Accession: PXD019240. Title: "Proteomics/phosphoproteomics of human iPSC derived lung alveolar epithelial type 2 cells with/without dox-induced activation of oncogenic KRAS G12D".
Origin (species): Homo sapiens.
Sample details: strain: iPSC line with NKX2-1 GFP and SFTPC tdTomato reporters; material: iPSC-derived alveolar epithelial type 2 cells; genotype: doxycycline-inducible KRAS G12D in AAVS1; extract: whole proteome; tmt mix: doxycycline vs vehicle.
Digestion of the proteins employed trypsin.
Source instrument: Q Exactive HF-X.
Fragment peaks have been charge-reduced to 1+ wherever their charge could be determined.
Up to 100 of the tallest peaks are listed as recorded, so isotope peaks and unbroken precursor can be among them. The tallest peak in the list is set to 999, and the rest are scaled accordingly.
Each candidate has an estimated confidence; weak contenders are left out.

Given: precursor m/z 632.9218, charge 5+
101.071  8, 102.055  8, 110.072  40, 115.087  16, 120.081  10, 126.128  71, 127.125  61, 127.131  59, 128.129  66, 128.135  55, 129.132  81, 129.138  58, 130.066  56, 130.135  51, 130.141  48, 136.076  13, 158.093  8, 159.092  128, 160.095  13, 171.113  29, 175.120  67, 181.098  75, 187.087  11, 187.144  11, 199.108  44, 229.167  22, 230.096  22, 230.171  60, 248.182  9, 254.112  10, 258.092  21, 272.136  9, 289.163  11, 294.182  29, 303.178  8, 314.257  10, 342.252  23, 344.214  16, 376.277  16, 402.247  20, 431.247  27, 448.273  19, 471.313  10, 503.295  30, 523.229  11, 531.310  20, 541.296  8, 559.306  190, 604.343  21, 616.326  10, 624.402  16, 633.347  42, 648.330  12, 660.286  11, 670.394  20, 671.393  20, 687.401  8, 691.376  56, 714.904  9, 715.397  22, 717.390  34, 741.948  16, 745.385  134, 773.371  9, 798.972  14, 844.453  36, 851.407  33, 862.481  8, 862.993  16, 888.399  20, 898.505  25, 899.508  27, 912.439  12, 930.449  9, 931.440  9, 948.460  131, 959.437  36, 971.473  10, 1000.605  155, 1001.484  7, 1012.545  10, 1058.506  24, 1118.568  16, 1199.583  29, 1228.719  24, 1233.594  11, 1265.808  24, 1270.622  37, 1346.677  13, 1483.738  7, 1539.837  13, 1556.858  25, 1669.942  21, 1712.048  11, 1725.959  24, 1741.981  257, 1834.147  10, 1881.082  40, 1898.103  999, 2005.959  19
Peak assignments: 175.120 is y1 | 289.163 is y2 | 402.247 is y3 | 503.295 is y4 | 604.343 is y5 | 691.376 is y6 | 851.407 is y7 | 948.460 is y8 | 1118.568 is y10 | 1233.594 is y11 | 1346.677 is y12 | 1483.738 is y13 | 2005.959 is y18 | 344.214 is b1 | 431.247 is b2 | 559.306 is b3 | 745.385 is b4 | 844.453 is b5 | 158.093 is y1-NH3 | 272.136 is y2-NH3 | 930.449 is y8-H2O | 931.440 is y8-NH3 | 541.296 is b3-H2O | 1270.622 is b21-NH3++ | 531.310 is a3 | 717.390 is a4 | 523.229 is int PNSSH | 660.286 is int PNSSHH | 101.071 is Imm-Q | 110.072 is Imm-H | 159.092 is Imm-W | 230.171 is intact tag | 126.128 is tag reporter | 127.125 is tag reporter | 127.131 is tag reporter | 128.129 is tag reporter | 128.135 is tag reporter | 129.132 is tag reporter | 129.138 is tag reporter | 130.135 is tag reporter | 130.141 is tag reporter | 160.095 is Imm-W iso1
Top hit: (tmt)-NSQWVPTLPNSSHHLDAVPC(cam)STTINR
Confidence: very high
Matched intensity: 42%; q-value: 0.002; From protein: SWI/SNF-related matrix-associated actin-dependent regulator of chromatin subfamily B member 1 (SMARCB1, Q12824); Location: 128-153; Organism: Homo sapiens; Observed mass: 3159.573 Da; Order not fixed by the main ion series: P6-L8, P9-H13, A17-V18